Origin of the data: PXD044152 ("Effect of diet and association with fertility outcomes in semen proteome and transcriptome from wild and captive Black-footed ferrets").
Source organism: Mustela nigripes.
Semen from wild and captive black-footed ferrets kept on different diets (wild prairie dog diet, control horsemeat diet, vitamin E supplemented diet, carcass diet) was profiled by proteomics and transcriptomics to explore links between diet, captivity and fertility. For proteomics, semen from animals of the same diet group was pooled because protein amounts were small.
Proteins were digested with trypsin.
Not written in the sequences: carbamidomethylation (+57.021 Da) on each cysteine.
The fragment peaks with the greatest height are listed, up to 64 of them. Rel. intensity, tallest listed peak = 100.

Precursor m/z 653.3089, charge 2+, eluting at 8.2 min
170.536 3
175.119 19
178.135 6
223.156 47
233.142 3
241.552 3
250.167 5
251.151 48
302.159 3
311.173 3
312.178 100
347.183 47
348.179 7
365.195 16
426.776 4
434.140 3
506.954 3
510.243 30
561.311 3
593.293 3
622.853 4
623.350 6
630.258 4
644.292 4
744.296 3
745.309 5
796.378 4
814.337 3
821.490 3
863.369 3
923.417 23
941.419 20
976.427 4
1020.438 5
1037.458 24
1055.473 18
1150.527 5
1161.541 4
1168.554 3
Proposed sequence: HLNPVCGTDHR [99%]
Modifications: only the fixed ones
Molecular formula: C53H84N20O17S
Monoisotopic mass: 1304.6044 Da
Cleavages seen: 6 of 10
Order not shown by the fragments: P4-V5, C6-D9
Peak assignments: y1 at 175.119, y2 at 312.178, y6 at 745.309, y8 at 941.419, y9 at 1055.473, y10 at 1168.554, b2 at 251.151, b3 at 365.195, b5 at 561.311, y4-H2O at 510.243, y8-H2O at 923.417, y9-H2O at 1037.458, y10-H2O at 1150.527, b2-H2O at 233.142, b3-H2O at 347.183, b9-H2O at 976.427, a2 at 223.156, NPV internal at 311.173, PVCGTD internal at 630.258